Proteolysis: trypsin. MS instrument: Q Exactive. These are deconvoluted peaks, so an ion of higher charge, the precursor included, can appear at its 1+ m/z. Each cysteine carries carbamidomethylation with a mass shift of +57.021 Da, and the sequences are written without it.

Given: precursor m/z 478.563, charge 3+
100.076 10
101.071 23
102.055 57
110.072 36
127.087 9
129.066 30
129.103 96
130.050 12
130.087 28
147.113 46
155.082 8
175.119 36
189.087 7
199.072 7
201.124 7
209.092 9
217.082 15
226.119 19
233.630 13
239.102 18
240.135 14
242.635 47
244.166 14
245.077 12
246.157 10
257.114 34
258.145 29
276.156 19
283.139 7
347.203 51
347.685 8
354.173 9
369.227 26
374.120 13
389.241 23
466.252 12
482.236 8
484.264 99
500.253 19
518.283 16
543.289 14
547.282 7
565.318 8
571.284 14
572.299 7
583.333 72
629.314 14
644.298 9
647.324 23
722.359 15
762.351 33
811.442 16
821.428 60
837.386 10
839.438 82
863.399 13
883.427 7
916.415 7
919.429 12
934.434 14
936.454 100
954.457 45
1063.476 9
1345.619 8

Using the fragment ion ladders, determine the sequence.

Neutral mass 1432.667 Da (precursor m/z 478.563, 3+).

y series, read from the C-terminus, beginning at water plus a proton (19.018):
y1 147.113: +128.095 = K
y2 276.156: +129.043 = E
y3 389.241: +113.085 = L/I
y4 518.283: +129.042 = E
y5 647.324: +129.041 = E
y6 762.351: +115.027 = D
y7 863.399: +101.048 = T
y8 934.434: +71.035 = A
y9 1063.476: +129.042 = E
Interval from the last y ion to the full peptide (MH+): 370.20 = a stretch of undetermined residues

The b ions, taken from the N-terminus, build up from a proton (1.007):
b? 129.066: +128.059 = a gap consistent with Q, or A + G
b? 500.253: +371.187 = a stretch of undetermined residues
b? 571.284: +71.031 = A
b? 916.415: +345.131 = a stretch of undetermined residues

Between the cleavages of b 129.066 and y 1063.476, by the precursor mass: 242.14 = a gap consistent with E + L/I, or K + N

Putting the steps together: [gap 128.059][gap 242.14]EATDEELEK. This is not a full sequence. Each L may be isoleucine.

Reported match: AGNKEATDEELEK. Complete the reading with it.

Gap 128.059 -> AG (128.059)
Gap 242.14 -> NK (242.138)
The peptide's calculated mass is 1432.668 Da.

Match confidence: 0.99
Peaks accounted for: {"147.113": "y1", "276.156": "y2", "389.241": "y3", "518.283": "y4", "647.324": "y5", "762.351": "y6", "863.399": "y7", "934.434": "y8", "1063.476": "y9", "129.066": "b2", "500.253": "b5", "571.284": "b6", "916.415": "b9", "644.298": "b12^2", "129.103": "y1-H2O", "130.087": "y1-NH3", "258.145": "y2-H2O", "629.314": "y5-H2O", "1345.619": "y12-NH3", "354.173": "b4-NH3", "482.236": "b5-H2O", "101.071": "a2", "543.289": "a6", "374.120": "int DEE", "102.055": "immonium E"}